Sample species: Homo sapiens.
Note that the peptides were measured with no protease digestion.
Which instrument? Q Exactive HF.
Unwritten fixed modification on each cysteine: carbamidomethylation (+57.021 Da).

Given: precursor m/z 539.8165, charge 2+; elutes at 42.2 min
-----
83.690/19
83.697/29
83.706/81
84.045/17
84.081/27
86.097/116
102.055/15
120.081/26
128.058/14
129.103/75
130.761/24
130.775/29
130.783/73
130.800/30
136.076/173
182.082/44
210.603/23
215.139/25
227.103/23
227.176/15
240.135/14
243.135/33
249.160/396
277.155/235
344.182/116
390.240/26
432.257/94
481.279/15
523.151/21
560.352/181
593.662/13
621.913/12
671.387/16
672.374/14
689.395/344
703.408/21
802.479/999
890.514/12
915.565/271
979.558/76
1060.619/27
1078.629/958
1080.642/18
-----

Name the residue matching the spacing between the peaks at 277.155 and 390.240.
It works out to 113.085, which fits leucine or isoleucine (L/I) (residue mass 113.084).

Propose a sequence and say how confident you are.
YLLEKSRAV
Confidence in the match: 0.99

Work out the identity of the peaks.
[(84.045, "imm E-H2O"), (84.081, "imm K-NH3"), (86.097, "imm L/I"), (102.055, "imm E"), (136.076, "imm Y"), (215.139, "internal-LE-CO"), (227.176, "internal-LL"), (243.135, "internal-LE"), (249.160, "a2"), (277.155, "b2"), (390.240, "b3"), (432.257, "y4"), (481.279, "b8++"), (560.352, "y5"), (671.387, "y6-H2O"), (672.374, "y6-NH3"), (689.395, "y6"), (802.479, "y7"), (890.514, "b7"), (915.565, "y8"), (1078.629, "parent")]

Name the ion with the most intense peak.
mz=802.479; ion=y7; description=the last 7 residues (LEKSRAV), charge 1+

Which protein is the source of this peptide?
Myosin-10 (MYH10, P35580), residues 264 to 272.

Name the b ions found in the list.
b2, b3, b7 and b8.

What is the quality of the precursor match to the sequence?
The error is +0.2 ppm relative to the theoretical m/z of 539.8164.